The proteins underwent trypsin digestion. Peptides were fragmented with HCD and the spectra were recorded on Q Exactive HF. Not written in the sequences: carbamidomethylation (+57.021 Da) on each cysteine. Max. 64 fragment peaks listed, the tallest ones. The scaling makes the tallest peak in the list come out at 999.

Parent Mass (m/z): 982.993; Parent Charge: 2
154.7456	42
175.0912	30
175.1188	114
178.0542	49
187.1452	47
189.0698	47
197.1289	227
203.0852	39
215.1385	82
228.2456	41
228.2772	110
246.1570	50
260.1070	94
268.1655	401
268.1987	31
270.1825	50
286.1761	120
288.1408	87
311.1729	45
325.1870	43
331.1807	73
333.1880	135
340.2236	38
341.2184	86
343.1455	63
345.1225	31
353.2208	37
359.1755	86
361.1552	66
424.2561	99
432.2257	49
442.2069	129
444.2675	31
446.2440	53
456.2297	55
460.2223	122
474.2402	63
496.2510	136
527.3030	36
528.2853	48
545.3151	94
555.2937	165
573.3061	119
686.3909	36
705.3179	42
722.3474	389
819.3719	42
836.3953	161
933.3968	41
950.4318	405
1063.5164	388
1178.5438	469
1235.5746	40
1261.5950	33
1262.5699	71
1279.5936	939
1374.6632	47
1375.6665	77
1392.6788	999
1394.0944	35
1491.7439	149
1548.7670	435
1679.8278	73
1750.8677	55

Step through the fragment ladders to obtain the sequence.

At charge 2+, a precursor m/z of 982.993 gives a neutral mass of 1963.971 Da.

y series, reading in from the C-terminus, initial value water plus a proton (19.018):
y1 175.1188: +156.1010 = R
y2 246.1570: +71.0382 = A
y3 333.1880: +87.0310 = S
y4 496.2510: +163.0630 = Y
y6 722.3474: +226.0964 = a mass that would fit E + P
y7 836.3953: +114.0479 = N
y8 950.4318: +114.0365 = N
y9 1063.5164: +113.0846 = L/I
y10 1178.5438: +115.0274 = D
y11 1279.5936: +101.0498 = T
y12 1392.6788: +113.0852 = L/I
y13 1491.7439: +99.0651 = V
y14 1548.7670: +57.0231 = G
From the final y ion to the whole peptide (MH+): 416.21 = residues left unassigned

Start at 1.007 (a proton) and follow the b series from the N-terminus:
b2 215.1385: +214.1312 = a mass that would fit L/I + T
b3 286.1761: +71.0376 = A
b5 474.2402: +188.0641 = a mass that would fit G + M, or S + T
b6 573.3061: +99.0659 = V
b7 686.3909: +113.0848 = L/I

Joining the ladders at b 286.1761 and y 1548.7670: 131.04 = M

Sequence with mass gaps: <gap 214.1312>AMGVLTDLNN<gap 226.0964>YSAR. Read L as L or I.

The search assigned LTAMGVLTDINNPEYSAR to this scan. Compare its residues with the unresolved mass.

Gap 214.1312 -> LT (214.132)
Gap 226.0964 -> PE (226.095)
Peptide mass: 1963.967 Da (calculated).

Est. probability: 99%
Fragment annotation:
  175.09 internal-AM-CO
  175.12 y1
  187.15 a2
  189.07 internal-MG
  197.13 b2-H2O
  203.09 internal-AM
  215.14 b2
  246.16 y2
  260.11 internal-AMG
  268.17 b3-H2O
  270.18 internal-GVL
  286.18 b3
  333.19 y3
  359.18 internal-AMGV
  361.16 internal-TAMG
  446.24 a5
  456.23 b5-H2O
  474.24 b5
  496.25 y4
  545.32 a6
  555.29 b6-H2O
  573.31 b6
  686.39 b7
  705.32 y6-NH3
  722.35 y6
  836.40 y7
  950.43 y8
  1063.52 y9
  1178.54 y10
  1262.57 y11-NH3
  1279.59 y11
  1374.66 y12-H2O
  1375.67 y12-H2O isotope
  1392.68 y12
  1491.74 y13
  1548.77 y14